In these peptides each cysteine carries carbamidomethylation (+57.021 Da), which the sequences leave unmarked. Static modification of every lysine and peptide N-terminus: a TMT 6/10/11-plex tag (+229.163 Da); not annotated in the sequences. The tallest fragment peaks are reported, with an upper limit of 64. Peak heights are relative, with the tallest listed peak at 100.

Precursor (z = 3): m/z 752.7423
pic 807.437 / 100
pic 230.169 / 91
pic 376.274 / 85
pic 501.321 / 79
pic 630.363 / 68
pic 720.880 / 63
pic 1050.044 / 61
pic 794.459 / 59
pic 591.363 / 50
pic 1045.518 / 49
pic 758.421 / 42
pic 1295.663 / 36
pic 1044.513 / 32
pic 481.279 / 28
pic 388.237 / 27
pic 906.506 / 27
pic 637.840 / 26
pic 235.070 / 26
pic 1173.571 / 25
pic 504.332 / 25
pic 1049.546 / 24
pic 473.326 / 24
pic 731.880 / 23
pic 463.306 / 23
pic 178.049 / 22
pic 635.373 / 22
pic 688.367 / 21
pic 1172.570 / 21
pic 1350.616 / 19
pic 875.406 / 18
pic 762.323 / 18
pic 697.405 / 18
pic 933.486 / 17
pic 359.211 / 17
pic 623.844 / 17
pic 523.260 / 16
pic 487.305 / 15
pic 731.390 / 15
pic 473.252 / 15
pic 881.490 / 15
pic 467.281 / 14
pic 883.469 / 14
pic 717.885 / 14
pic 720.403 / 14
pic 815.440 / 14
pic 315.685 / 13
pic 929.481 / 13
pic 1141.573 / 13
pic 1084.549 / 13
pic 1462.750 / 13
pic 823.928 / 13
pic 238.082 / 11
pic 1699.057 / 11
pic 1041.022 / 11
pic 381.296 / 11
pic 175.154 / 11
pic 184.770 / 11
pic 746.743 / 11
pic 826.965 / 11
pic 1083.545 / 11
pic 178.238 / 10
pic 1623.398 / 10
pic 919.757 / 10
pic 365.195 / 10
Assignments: 376.274 [y1 +K] | 463.306 [y2 +S] | 697.405 [y4 +SF] | 794.459 [y5 +P] | 881.490 [y6 +S] | 1295.663 [y10] | 826.965 [y11^2 +K] | 359.211 [b1 +E] | 473.252 [b2 +N] | 481.279 [b4^2 +MK] | 637.840 [b7^2 +PSE] | 688.367 [b8^2 +T] | 1462.750 [b9 +S] | 731.880 [b9^2] | 823.928 [b11^2 +PS] | 746.743 [precursor-18^3] | 230.169 [intact tag]
Plausible peptides:
#1 ENMKPSETSPSFSK, probability 0.99
Formula: C90[13C]12H165N20[15N]3O31S
Share of listed intensity explained: 30%
Backbone bonds with an ion: 11 of 13
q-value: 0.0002
Protein: Sm domain-containing protein (ATXN2, A0ABI8ABW1)
Residues: 754-767
Order taken from the database: P5-E7

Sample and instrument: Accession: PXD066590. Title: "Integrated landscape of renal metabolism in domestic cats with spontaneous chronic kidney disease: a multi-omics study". This sample is of Felis catus origin. Conditions of this sample: material: kidney cortex. Peptides were generated by digestion with trypsin. Recorded on Orbitrap Fusion Lumos.